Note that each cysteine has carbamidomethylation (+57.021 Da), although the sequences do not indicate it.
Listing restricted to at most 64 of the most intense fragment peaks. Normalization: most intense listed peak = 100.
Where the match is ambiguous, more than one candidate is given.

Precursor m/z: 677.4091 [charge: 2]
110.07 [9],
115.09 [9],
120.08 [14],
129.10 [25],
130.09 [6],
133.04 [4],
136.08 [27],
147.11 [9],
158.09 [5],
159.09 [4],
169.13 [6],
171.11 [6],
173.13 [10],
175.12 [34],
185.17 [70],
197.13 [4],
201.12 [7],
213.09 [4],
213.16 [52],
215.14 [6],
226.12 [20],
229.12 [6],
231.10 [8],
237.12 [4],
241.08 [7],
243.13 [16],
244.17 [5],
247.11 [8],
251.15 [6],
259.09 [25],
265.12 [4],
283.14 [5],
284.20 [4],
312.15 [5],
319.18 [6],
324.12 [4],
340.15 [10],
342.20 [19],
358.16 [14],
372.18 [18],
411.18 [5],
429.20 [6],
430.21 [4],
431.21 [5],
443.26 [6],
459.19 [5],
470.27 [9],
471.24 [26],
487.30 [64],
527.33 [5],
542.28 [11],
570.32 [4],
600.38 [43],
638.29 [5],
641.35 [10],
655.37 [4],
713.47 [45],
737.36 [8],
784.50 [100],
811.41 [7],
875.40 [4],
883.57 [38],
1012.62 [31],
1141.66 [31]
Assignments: y1-NH3 (158.09), internal-VA (171.11), y1 (175.12), a2 (185.17), internal-EV-CO (201.12), b2 (213.16), internal-LE-CO (215.14), internal-EV (229.12), internal-EE-CO (231.10), internal-EE-H2O (241.08), internal-LE (243.13), internal-EE (259.09), internal-VAI (284.20), internal-EEV-H2O (340.15), b3 (342.20), internal-EEV (358.16), internal-LEE (372.18), internal-EEVA (429.20), y4-NH3 (470.27), b4 (471.24), y4 (487.30), b5 (570.32), y5 (600.38), b6 (641.35), y6 (713.47), y7 (784.50), y8 (883.57), y9 (1012.62), y10 (1141.66)
ID: VLEEVAIIPSKR (99%)
Matched intensity: 73%
Backbone bonds with an ion: 8 of 11
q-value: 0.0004

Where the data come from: The protease here was trypsin. The instrument was Q Exactive.